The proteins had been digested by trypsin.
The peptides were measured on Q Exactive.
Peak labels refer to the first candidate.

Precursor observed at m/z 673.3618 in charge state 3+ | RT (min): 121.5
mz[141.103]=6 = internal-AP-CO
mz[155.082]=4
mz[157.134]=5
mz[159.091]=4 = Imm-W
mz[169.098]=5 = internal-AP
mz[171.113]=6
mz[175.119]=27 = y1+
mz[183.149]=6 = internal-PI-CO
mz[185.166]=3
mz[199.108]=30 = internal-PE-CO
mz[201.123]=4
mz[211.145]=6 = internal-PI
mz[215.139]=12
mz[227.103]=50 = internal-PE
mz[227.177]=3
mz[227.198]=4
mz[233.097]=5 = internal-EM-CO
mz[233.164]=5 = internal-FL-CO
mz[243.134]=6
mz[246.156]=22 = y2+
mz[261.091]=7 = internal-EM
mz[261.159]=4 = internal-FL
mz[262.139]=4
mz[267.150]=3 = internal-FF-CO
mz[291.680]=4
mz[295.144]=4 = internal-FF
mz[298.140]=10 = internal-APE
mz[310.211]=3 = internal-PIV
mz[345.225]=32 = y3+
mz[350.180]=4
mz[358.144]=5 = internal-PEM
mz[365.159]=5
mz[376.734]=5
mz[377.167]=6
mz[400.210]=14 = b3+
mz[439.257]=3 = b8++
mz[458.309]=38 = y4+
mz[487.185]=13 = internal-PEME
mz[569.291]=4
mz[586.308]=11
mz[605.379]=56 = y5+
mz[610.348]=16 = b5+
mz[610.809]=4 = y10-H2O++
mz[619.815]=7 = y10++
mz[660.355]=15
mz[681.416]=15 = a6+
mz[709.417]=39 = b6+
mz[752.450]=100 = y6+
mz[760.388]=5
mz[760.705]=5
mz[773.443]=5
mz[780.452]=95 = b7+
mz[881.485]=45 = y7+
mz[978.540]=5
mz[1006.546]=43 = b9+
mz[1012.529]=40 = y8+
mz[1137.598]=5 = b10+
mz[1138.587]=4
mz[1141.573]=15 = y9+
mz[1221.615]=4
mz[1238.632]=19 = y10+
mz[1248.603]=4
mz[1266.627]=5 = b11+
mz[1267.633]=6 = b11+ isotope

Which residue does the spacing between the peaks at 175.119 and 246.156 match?
Difference 71.037, in line with alanine (A) (residue mass 71.037).

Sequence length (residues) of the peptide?
Its length is 17 residues.

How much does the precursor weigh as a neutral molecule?
2017.064 Da, from (m/z − 1.00728) × 3.

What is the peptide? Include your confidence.
1) GWRPIVAPEMEFFLVAR, firm
Probably co-isolated: LGLPHFYDSAFIGLLDDK/3 at m/z 674.35, with 171.113 b2+ | 262.139 y2+ | 377.167 y3+ | 660.355 y6+ | 773.443 y7+ | 1248.603 b11+